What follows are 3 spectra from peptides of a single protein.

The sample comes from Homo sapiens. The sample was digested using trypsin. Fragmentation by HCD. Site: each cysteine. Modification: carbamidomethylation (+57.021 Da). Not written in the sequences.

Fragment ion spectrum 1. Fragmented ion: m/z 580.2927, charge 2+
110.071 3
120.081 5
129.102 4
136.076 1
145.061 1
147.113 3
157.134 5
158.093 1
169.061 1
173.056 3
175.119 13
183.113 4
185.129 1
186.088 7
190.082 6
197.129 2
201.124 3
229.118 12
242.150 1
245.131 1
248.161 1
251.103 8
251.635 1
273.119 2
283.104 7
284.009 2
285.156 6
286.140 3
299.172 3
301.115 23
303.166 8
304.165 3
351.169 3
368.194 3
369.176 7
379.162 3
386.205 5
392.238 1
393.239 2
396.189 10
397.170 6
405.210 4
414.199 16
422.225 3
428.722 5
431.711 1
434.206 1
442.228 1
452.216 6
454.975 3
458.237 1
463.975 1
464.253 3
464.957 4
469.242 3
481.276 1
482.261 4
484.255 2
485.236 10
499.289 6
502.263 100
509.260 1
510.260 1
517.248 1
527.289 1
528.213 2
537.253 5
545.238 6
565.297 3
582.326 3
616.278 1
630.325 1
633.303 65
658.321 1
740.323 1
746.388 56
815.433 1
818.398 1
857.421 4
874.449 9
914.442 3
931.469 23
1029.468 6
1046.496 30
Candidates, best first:
  LN[Deamidated]GQLMPTER	99%
Explained peaks: int N[Deamidated]G-28 (145.061); y1-17 (158.093); int N[Deamidated]G (173.056); y1 (175.119); int GQ (186.088); a2 (201.124); b2 (229.118); int QL (242.150); int LM (245.131); b3 (286.140); int GQL (299.172); int N[Deamidated]GQ (301.115); y2 (304.165); a4 (386.205); b4-18 (396.189); b4-17 (397.170); y3 (405.210); b4 (414.199); y7-18^2 (428.722); y4-18 (484.255); y4-17 (485.236); a5 (499.289); y4 (502.263); b5-17 (510.260); b5 (527.289); y5-17 (616.278); a6 (630.325); y5 (633.303); b6 (658.321); y6 (746.388); y7-17 (857.421); y7 (874.449); y8-17 (914.442); y8 (931.469); y9-17 (1029.468); y9 (1046.496)

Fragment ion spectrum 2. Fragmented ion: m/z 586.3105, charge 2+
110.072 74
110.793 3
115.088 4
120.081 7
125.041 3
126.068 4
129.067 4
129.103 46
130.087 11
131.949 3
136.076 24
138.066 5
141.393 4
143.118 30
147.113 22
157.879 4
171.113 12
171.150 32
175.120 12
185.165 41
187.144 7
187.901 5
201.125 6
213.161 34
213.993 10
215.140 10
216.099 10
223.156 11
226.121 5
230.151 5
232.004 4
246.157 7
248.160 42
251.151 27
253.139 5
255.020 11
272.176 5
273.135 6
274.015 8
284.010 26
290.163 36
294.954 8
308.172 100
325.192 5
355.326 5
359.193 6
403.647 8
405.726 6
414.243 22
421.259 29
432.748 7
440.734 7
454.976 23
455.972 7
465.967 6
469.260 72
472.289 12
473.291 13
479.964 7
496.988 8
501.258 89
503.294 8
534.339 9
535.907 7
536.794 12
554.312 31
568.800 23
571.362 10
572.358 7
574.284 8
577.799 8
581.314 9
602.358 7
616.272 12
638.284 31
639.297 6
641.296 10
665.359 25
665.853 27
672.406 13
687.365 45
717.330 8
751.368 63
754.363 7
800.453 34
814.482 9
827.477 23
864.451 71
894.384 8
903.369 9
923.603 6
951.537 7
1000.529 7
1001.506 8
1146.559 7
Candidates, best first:
  GLHLLNM[Oxidation]ETK	99%
Explained peaks: imm(H) (110.072); y1-18 (129.103); y1-17 (130.087); a2 (143.118); y1 (147.113); b2 (171.113); y2-18 (230.151); y2 (248.160); b3-18 (290.163); b3 (308.172); y3-18 (359.193); b4 (421.259); y8-64^2 (469.260); y8^2 (501.258); b5 (534.339); p-64^2 (554.312); y5-64 (574.284); p-17^2 (577.799); y5 (638.284); y6-64 (687.365); y6 (751.368); y7-64 (800.453); y7 (864.451); y8 (1001.506)

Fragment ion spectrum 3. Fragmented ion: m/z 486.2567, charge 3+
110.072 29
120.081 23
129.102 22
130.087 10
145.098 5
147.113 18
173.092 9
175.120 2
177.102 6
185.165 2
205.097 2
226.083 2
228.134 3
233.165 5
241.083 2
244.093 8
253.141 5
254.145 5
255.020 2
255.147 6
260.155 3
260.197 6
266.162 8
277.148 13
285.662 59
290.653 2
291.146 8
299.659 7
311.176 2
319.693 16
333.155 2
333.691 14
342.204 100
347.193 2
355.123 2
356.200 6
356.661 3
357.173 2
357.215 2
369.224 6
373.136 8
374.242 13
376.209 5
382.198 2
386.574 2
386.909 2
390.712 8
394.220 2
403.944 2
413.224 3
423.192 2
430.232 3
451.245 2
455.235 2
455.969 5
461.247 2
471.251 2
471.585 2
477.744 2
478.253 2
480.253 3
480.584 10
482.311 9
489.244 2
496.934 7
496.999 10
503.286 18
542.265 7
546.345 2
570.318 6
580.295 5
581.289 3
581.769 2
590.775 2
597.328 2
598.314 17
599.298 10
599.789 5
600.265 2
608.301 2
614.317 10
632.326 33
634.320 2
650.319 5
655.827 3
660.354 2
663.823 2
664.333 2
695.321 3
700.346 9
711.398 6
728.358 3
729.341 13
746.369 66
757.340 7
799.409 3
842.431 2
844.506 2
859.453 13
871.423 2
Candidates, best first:
  HKQGFLNEENLK	99%
Explained peaks: imm(H) (110.072); imm(F) (120.081); y1-18 (129.102); y1-17 (130.087); y1 (147.113); int GF-28 (177.102); int GF (205.097); int NE-18 (226.083); int LN (228.134); int NE (244.093); y2 (260.197); b2 (266.162); b5-18^2 (290.653); b5-17^2 (291.146); b5^2 (299.659); int QGF (333.155); b6-18^2 (347.193); int NEE-18 (355.123); b6^2 (356.200); y3-17 (357.215); int NEE (373.136); y3 (374.242); b3-18 (376.209); b3 (394.220); b7^2 (413.224); y7^2 (430.232); b4 (451.245); b8^2 (477.744); p-18^3 (480.253); p-17^3 (480.584); y4 (503.286); b9^2 (542.265); a5 (570.318); b5-18 (580.295); b5-17 (581.289); b10-17^2 (590.775); b5 (598.314); y5-18 (614.317); y5 (632.326); b11^2 (655.827); y11^2 (660.354); b6 (711.398); y6-18 (728.358); y6-17 (729.341); y6 (746.369); y7-17 (842.431); y7 (859.453)

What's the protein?
Krev interaction trapped protein 1 (KRIT1, O00522).

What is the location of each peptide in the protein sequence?
HKQGFLNEENLK (571-582), GLHLLNMETK (666-675), LNGQLMPTER (725-734).

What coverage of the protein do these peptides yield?
Sequence coverage: 32/736 residues, 4%.